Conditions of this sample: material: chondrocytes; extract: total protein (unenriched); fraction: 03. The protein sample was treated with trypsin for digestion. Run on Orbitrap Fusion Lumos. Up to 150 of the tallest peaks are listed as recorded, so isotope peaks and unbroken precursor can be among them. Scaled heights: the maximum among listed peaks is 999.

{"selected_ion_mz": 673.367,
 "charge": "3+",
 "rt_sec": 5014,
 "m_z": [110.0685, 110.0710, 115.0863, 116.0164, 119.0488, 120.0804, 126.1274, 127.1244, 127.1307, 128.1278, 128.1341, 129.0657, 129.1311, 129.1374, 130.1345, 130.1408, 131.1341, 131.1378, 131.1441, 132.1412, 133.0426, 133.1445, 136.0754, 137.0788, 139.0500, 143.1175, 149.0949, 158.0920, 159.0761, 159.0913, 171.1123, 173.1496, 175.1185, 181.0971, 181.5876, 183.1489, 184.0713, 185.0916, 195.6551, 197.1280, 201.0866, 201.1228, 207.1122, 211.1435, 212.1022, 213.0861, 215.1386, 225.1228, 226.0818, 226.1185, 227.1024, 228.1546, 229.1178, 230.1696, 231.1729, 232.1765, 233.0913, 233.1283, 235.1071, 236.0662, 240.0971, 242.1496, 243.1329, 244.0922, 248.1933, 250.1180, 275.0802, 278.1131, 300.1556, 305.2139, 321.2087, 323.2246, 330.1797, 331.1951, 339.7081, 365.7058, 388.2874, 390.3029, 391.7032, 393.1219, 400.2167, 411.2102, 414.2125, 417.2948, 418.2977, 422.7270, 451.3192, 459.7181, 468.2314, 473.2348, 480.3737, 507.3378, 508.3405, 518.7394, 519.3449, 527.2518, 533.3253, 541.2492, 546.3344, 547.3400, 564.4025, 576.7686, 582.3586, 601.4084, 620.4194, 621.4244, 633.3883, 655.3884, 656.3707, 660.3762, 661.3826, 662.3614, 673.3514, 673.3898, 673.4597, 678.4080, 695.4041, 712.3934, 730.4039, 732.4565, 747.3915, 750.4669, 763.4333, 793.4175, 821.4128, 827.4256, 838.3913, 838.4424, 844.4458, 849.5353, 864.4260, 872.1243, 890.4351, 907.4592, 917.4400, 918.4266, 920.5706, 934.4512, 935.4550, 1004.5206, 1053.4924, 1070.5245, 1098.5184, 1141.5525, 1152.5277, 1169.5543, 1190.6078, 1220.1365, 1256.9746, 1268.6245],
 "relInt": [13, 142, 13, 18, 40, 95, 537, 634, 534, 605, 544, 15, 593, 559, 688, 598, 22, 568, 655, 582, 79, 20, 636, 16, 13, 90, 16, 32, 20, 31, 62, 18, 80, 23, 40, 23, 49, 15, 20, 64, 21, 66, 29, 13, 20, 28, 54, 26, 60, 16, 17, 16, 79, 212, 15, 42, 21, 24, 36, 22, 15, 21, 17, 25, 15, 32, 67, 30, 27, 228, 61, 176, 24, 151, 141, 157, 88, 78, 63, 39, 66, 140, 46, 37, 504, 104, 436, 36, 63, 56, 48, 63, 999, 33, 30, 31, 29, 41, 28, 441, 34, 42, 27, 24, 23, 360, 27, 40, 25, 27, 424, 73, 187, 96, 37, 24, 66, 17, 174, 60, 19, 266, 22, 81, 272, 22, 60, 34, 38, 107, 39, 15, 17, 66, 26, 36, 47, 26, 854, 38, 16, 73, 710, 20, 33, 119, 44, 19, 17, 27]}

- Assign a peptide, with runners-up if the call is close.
  #1 (+304.21)-LENC(+57.02)NYAVELGK(+304.21): 85%
#2 (+304.21)-IENC(+57.02)NYAVELGK(+304.21): 15%

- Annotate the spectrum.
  [(126.1274, "reporter"), (127.1244, "reporter"), (127.1307, "reporter"), (128.1278, "reporter"), (128.1341, "reporter"), (129.1311, "reporter"), (129.1374, "reporter"), (130.1345, "reporter"), (130.1408, "reporter"), (131.1341, "reporter"), (131.1378, "reporter"), (131.1441, "reporter"), (132.1412, "reporter"), (133.0426, "immonium C(cam)"), (133.1445, "reporter"), (136.0754, "immonium Y"), (137.0788, "immonium Y+i"), (143.1175, "internal AV-28"), (171.1123, "internal AV"), (201.1228, "internal VE-28"), (207.1122, "internal YA-28"), (215.1386, "internal EL-28"), (225.1228, "internal EL-18"), (226.0818, "internal EN-18"), (229.1178, "internal VE"), (235.1071, "internal YA"), (243.1329, "internal EL"), (244.0922, "internal EN"), (250.1180, "internal NY-28"), (275.0802, "internal NC(+57.02)"), (278.1131, "internal NY"), (300.1556, "internal AVE"), (305.2139, "intact tag"), (390.3029, "a1"), (418.2977, "b1"), (451.3192, "y1"), (508.3405, "y2"), (519.3449, "a2"), (547.3400, "b2"), (621.4244, "y3"), (633.3883, "a3"), (661.3826, "b3"), (732.4565, "y4-18"), (750.4669, "y4"), (793.4175, "a4"), (821.4128, "b4"), (849.5353, "y5"), (907.4592, "a5"), (917.4400, "b5-18"), (918.4266, "b5-17"), (920.5706, "y6"), (935.4550, "b5"), (1070.5245, "a6"), (1098.5184, "b6"), (1152.5277, "b7-17"), (1169.5543, "b7"), (1268.6245, "b8")]

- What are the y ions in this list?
  y1, y2, y3, y4, y5 and y6.

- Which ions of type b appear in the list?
  b1, b2, b3, b4, b5, b6, b7 and b8.

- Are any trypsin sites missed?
  No.